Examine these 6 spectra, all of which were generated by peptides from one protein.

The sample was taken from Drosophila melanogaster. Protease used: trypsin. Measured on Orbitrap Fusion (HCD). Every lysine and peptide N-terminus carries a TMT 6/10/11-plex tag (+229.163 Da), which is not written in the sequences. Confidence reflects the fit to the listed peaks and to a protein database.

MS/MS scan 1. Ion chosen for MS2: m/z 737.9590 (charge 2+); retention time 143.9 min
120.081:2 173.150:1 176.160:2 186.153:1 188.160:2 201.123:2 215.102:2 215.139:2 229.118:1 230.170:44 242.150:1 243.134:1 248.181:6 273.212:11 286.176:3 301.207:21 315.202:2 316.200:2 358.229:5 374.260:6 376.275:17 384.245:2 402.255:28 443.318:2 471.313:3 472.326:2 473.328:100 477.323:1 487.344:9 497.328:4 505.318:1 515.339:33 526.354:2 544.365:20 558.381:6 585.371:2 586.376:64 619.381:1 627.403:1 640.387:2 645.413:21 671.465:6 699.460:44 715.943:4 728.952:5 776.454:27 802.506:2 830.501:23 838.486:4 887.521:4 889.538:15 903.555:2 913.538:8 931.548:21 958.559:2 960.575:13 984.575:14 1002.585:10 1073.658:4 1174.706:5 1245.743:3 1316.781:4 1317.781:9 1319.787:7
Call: ATLAIMTAPK
Confidence in the match: secure, 99%
Close rivals: none close
Interpreted peaks:
376.275: y1
473.328: y2
544.365: y3
645.413: y4
776.454: y5
889.538: y6
960.575: y7
1073.658: y8
1174.706: y9
301.207: b1
402.255: b2
515.339: b3
586.376: b4
699.460: b5
830.501: b6
931.548: b7
1002.585: b8
526.354: y3-H2O
627.403: y4-H2O
384.245: b2-H2O
497.328: b3-H2O
913.538: b7-H2O
984.575: b8-H2O
273.212: a1
374.260: a2
487.344: a3
558.381: a4
671.465: a5
802.506: a6
903.555: a7
728.952: p-H2O^2
215.139: internal TL
286.176: internal TLA
230.170: tag ion

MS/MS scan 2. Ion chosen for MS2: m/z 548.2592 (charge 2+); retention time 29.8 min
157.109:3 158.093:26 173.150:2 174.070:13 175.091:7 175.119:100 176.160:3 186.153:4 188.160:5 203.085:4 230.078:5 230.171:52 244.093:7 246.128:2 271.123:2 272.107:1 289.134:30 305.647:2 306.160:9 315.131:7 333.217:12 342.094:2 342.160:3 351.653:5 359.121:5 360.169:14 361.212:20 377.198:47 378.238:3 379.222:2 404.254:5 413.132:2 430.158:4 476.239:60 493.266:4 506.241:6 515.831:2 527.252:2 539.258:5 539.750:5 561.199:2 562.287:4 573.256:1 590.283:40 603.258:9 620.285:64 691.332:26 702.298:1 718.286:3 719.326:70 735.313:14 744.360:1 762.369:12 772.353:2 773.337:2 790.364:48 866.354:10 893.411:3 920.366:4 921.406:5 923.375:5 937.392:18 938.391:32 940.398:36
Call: MDNEAMR
Confidence in the match: secure, 99%
Close rivals: none close
Interpreted peaks:
175.119: y1
306.160: y2
377.198: y3
506.241: y4
620.285: y5
735.313: y6
361.212: b1
476.239: b2
590.283: b3
719.326: b4
790.364: b5
921.406: b6
157.109: y1-H2O
158.093: y1-NH3
289.134: y2-NH3
360.169: y3-NH3
603.258: y5-NH3
718.286: y6-NH3
573.256: b3-NH3
702.298: b4-NH3
772.353: b5-H2O
773.337: b5-NH3
333.217: a1
562.287: a3
691.332: a4
762.369: a5
893.411: a6
539.258: p-H2O^2
539.750: p-NH3^2
175.091: internal AM-CO
203.085: internal AM
230.078: internal DN
244.093: internal NE
315.131: internal NEA
359.121: internal DNE
430.158: internal DNEA
230.171: tag ion

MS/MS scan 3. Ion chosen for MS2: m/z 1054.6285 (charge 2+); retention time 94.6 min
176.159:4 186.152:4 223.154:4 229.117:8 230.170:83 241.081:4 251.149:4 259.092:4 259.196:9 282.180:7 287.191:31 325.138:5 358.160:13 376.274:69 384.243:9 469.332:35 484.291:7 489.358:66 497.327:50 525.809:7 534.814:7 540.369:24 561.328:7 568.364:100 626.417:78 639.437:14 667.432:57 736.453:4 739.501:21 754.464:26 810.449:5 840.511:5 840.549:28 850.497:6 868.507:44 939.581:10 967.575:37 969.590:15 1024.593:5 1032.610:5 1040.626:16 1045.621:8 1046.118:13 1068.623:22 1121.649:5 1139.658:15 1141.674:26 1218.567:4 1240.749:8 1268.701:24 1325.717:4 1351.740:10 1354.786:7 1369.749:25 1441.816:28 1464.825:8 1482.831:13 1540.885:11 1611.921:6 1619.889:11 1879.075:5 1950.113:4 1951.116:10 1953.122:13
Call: GPLAVSNVTAETLHLK
Confidence in the match: secure, 99%
Close rivals: none close
Interpreted peaks:
376.274: y1
489.358: y2
626.417: y3
739.501: y4
840.549: y5
969.590: y6
1040.626: y7
1141.674: y8
1240.749: y9
1354.786: y10
1441.816: y11
1540.885: y12
1611.921: y13
287.191: b1
384.243: b2
497.327: b3
568.364: b4
667.432: b5
754.464: b6
868.507: b7
967.575: b8
1068.623: b9
1139.658: b10
1268.701: b11
1369.749: b12
1482.831: b13
1619.889: b14
810.449: b14^2
736.453: b6-H2O
850.497: b7-H2O
1121.649: b10-H2O
1351.740: b12-H2O
1464.825: b13-H2O
259.196: a1
469.332: a3
540.369: a4
639.437: a5
840.511: a7
939.581: a8
1045.621: p-H2O^2
1046.118: p-NH3^2
223.154: internal LH-CO
251.149: internal LH
282.180: internal PLA
230.170: tag ion

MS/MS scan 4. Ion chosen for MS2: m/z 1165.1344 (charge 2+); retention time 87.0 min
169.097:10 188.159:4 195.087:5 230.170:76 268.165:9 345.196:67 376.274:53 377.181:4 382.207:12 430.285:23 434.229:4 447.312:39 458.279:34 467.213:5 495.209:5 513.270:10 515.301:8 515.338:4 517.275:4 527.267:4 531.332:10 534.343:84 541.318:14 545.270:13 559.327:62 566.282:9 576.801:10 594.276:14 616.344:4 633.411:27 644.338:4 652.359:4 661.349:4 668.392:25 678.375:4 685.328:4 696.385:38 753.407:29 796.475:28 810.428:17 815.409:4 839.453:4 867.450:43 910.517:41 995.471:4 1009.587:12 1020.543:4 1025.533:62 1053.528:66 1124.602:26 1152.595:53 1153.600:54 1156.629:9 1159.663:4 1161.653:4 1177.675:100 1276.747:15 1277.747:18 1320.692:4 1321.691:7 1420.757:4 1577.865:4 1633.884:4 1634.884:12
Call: DLTHGGGWVPAVNYVSAK
Confidence in the match: secure, 99%
Close rivals: none close
Interpreted peaks:
376.274: y1
447.312: y2
534.343: y3
633.411: y4
796.475: y5
910.517: y6
1009.587: y7
1177.675: y9
1276.747: y10
1633.884: y14
345.196: b1
458.279: b2
559.327: b3
696.385: b4
753.407: b5
810.428: b6
867.450: b7
1053.528: b8
1152.595: b9
576.801: b9^2
1320.692: b11
1159.663: y9-H2O
541.318: b3-H2O
678.375: b4-H2O
430.285: a2
531.332: a3
668.392: a4
839.453: a7
1025.533: a8
1124.602: a9
1156.629: p-NH3^2
169.097: internal PA
195.087: internal HG
268.165: internal VPA
377.181: internal VNY
382.207: internal PAVN
545.270: internal PAVNY
644.338: internal PAVNYV
230.170: tag ion
1153.600: b9 isotope
1277.747: y10 isotope

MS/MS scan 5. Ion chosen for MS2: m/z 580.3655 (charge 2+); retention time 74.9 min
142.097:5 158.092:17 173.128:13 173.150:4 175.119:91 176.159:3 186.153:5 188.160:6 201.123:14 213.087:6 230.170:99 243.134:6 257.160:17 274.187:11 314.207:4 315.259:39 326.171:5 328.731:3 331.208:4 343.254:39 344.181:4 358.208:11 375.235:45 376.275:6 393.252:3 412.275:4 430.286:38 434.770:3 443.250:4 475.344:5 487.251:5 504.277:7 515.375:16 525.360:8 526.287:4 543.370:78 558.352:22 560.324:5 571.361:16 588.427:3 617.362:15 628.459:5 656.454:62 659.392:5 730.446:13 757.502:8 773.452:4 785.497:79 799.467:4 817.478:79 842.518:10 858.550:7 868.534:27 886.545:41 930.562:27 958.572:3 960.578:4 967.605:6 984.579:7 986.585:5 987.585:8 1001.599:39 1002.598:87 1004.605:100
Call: ISIIETVR
Confidence in the match: secure, 99%
Close rivals: none close
Interpreted peaks:
175.119: y1
274.187: y2
375.235: y3
504.277: y4
617.362: y5
730.446: y6
817.478: y7
343.254: b1
430.286: b2
543.370: b3
656.454: b4
785.497: b5
886.545: b6
158.092: y1-NH3
257.160: y2-NH3
358.208: y3-NH3
487.251: y4-NH3
799.467: y7-H2O
412.275: b2-H2O
525.360: b3-H2O
868.534: b6-H2O
967.605: b7-H2O
315.259: a1
515.375: a3
628.459: a4
757.502: a5
858.550: a6
571.361: p-H2O^2
173.128: internal SI-CO
201.123: internal SI
243.134: internal IE
314.207: internal SII
326.171: internal IET-H2O
344.181: internal IET
443.250: internal SIIE
230.170: tag ion

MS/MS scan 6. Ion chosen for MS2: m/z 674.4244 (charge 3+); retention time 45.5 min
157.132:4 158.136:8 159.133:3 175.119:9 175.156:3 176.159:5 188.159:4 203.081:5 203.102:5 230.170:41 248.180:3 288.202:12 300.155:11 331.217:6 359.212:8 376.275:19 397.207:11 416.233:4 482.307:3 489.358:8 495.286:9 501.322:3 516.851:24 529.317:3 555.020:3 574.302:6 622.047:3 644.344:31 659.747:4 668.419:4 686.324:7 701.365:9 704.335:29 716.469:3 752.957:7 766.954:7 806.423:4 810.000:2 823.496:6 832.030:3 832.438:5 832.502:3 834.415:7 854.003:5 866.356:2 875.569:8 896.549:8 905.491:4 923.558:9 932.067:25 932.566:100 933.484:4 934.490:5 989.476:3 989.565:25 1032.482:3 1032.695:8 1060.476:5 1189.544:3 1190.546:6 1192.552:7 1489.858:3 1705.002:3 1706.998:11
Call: EKGTDKWIK
Confidence in the match: secure, 99%
Close rivals: none close
Interpreted peaks:
376.275: y1
489.358: y2
1032.695: y4
516.851: y4^2
832.030: y8^2
555.020: y8^3
359.212: b1
716.469: b2
989.565: b5
495.286: b5^2
766.954: b7^2
823.496: b8^2
331.217: a1
668.419: p-H2O^3
230.170: tag ion

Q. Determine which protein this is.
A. Bent, isoform F (bt, D1YSG0).